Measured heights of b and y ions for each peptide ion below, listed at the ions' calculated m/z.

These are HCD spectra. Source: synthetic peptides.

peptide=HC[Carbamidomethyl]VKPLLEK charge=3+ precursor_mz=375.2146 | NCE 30
298.097,1.00 <b2+>
599.376,0.65 <y5+>
397.165,0.50 <b3+>
300.192,0.49 <y5++>
389.239,0.45 <y3+>
147.113,0.41 <y1+>
502.324,0.36 <y4+>
276.155,0.26 <y2+>
368.202,0.21 <b6++>
311.660,0.19 <b5++>
525.260,0.15 <b4+>
493.789,0.11 <y8++>
424.744,0.09 <b7++>
489.266,0.06 <b8++>
727.471,0.05 <y6+>
735.397,0.03 <b6+>

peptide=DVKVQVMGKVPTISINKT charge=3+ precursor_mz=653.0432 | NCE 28
873.504,1.00 <y8+>
437.256,0.70 <y8++>
542.813,0.68 <b10++>
985.550,0.21 <b9+>
807.966,0.21 <y15++>
855.485,0.19 <b16++>
1084.618,0.18 <b10+>
758.432,0.18 <y14++>
442.266,0.18 <b4+>
120.066,0.17 <y1+>
857.455,0.16 <b8+>
669.393,0.15 <b6+>
872.013,0.14 <y16++>
570.325,0.14 <b5+>
562.320,0.13 <y5+>
800.433,0.12 <b7+>
776.451,0.12 <y7+>
579.348,0.12 <y11++>
362.203,0.11 <y3+>
215.103,0.10 <b2+>
972.572,0.10 <y9+>
698.405,0.10 <b13++>
486.790,0.09 <y9++>
248.160,0.09 <y2+>
493.279,0.08 <b9++>
675.404,0.08 <y6+>
343.198,0.08 <b3+>
741.921,0.08 <b14++>
694.403,0.07 <y13++>
591.339,0.05 <b11++>
798.463,0.04 <b15++>
641.863,0.04 <b12++>

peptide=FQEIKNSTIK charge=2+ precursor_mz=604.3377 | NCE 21
932.541,1.00 <y8+>
276.134,0.66 <b2+>
803.499,0.44 <y7+>
147.113,0.28 <y1+>
1061.563,0.27 <b9+>
405.177,0.25 <b3+>
530.803,0.23 <y9++>
562.320,0.19 <y5+>
466.774,0.18 <y8++>
948.479,0.11 <b8+>
260.197,0.08 <y2+>

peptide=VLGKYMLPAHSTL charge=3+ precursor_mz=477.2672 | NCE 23
625.330,1.00 <y6+>
609.321,0.54 <y11++>
665.863,0.39 <y12++>
692.380,0.39 <b6+>
313.169,0.28 <y6++>
213.160,0.18 <b2+>
805.464,0.12 <b7+>
738.414,0.10 <y7+>
1032.518,0.08 <y9+>
457.241,0.08 <y4+>
403.236,0.05 <b7++>
869.455,0.05 <y8+>
528.278,0.04 <y5+>
132.102,0.04 <y1+>
346.694,0.03 <b6++>
649.850,0.03 <b12++>
369.711,0.02 <y7++>
233.150,0.02 <y2+>
599.326,0.02 <b11++>
580.810,0.02 <y10++>
561.340,0.02 <b5+>
555.810,0.01 <b10++>
320.182,0.01 <y3+>
398.276,0.01 <b4+>
973.554,0.01 <b9+>

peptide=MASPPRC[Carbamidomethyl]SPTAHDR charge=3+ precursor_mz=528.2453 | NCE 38
690.826,1.00 <y12++>
726.344,0.87 <y13++>
647.309,0.71 <y11++>
175.119,0.69 <y1+>
598.783,0.42 <y10++>
599.290,0.32 <y5+>
203.085,0.25 <b2+>
498.242,0.19 <y4+>
427.205,0.12 <y3+>
290.146,0.10 <y2+>
943.405,0.09 <y8+>

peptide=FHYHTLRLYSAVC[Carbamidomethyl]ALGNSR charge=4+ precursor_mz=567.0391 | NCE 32
433.215,1.00 <y4+>
695.357,0.65 <b11++>
546.299,0.56 <y5+>
617.337,0.46 <y6+>
744.891,0.45 <b12++>
777.367,0.39 <y7+>
285.135,0.33 <b2+>
659.838,0.23 <b10++>
175.119,0.23 <y1+>
616.322,0.18 <b9++>
448.198,0.14 <b3+>
860.425,0.13 <b14++>
534.791,0.10 <b8++>
389.187,0.10 <y7++>
376.194,0.06 <y3+>

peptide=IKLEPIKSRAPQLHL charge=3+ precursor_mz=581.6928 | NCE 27
751.446,1.00 <y13++>
630.383,0.51 <y11++>
694.904,0.23 <y12++>
242.186,0.17 <b2+>
815.494,0.12 <y14++>
269.161,0.11 <y2+>
737.959,0.10 <b13++>
355.270,0.05 <b3+>
681.417,0.04 <b12++>
484.313,0.04 <b4+>
806.488,0.03 <b14++>
132.102,0.02 <y1+>
607.356,0.02 <y5+>
921.526,0.02 <y8+>
525.314,0.02 <y9++>
1259.758,0.02 <y11+>
1049.621,0.02 <y9+>
678.393,0.02 <y6+>
382.245,0.01 <y3+>
834.494,0.01 <y7+>
533.343,0.01 <b9++>

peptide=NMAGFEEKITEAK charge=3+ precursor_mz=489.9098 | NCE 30
611.819,1.00 <y11++>
576.301,0.88 <y10++>
147.113,0.40 <y1+>
218.150,0.31 <y2+>
448.240,0.15 <y4+>
246.091,0.14 <b2+>
561.324,0.13 <y5+>
818.462,0.12 <y7+>
947.504,0.12 <y8+>
547.790,0.10 <y9++>
689.419,0.09 <y6+>
677.340,0.07 <y12++>
474.256,0.07 <y8++>
409.735,0.06 <y7++>
317.128,0.05 <b3+>
1151.594,0.04 <y10+>
347.193,0.03 <y3+>
1094.573,0.03 <y9+>
345.213,0.03 <y6++>

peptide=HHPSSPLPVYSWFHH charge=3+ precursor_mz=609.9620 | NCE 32
275.125,1.00 <b2+>
756.379,0.73 <b7+>
876.379,0.58 <y6+>
1072.500,0.46 <y8+>
546.242,0.42 <b5+>
156.077,0.35 <y1+>
713.315,0.27 <y5+>
293.136,0.21 <y2+>
536.754,0.21 <y8++>
427.219,0.21 <b8++>
975.447,0.17 <y7+>
626.283,0.16 <y4+>
440.204,0.16 <y3+>
322.151,0.14 <b6++>
313.645,0.11 <y4++>
952.500,0.09 <b9+>
273.625,0.04 <b5++>
378.693,0.03 <b7++>
643.295,0.03 <b6+>
230.109,0.02 <b4++>

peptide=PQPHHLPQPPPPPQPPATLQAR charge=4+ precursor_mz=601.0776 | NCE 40
468.246,1.00 <b8++>
226.119,0.56 <b2+>
853.489,0.46 <y8+>
516.772,0.39 <b9++>
175.119,0.37 <y1+>
756.436,0.33 <y7+>
427.248,0.31 <y8++>
565.299,0.21 <b10++>
323.171,0.16 <b3+>
710.373,0.16 <b6+>
344.851,0.12 <b9+++>
597.289,0.10 <b5+>
588.330,0.09 <y11++>
588.346,0.09 <y5+>
659.383,0.09 <y6+>
378.722,0.09 <y7++>
935.485,0.08 <b8+>
312.500,0.08 <b8+++>
662.352,0.08 <b12++>
613.825,0.07 <b11++>
460.230,0.05 <b4+>
377.202,0.05 <b10+++>
374.215,0.05 <y3+>
807.426,0.04 <b7+>
719.385,0.04 <b20+++>
246.156,0.04 <y2+>
355.690,0.03 <b6++>